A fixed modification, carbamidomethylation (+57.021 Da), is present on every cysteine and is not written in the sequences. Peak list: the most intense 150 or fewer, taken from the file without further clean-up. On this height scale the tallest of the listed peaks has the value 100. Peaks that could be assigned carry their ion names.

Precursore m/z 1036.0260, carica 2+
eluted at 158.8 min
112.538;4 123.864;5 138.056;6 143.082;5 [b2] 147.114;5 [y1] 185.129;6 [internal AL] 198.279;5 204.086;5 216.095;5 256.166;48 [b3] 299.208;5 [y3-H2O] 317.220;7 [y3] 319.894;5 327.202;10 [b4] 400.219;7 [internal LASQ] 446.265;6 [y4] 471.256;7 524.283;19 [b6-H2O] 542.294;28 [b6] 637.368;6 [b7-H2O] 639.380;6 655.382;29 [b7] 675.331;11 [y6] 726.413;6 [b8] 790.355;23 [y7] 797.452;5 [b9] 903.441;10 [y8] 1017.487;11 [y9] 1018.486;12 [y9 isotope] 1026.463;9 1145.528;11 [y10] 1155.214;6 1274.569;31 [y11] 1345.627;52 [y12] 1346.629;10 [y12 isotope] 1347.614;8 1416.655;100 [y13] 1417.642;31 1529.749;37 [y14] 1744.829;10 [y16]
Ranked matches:
1. AALASQIAAEQNLDNDEGLK, 0.99
Monoisotopic mass: 2070.0229 Da; Error: +7.0 ppm; Share of listed intensity explained: 83%; From protein: Programmed cell death 6-interacting protein (PDCD6IP, Q8WUM4); Species: Homo sapiens; Observed mass: 2070.037 Da; Residues the ladder does not order: S5-Q6, N15-D16, G18-L19

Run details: The biological source of the sample is Homo sapiens. Experimental condition: fraction: 09. The method of fragmentation was HCD.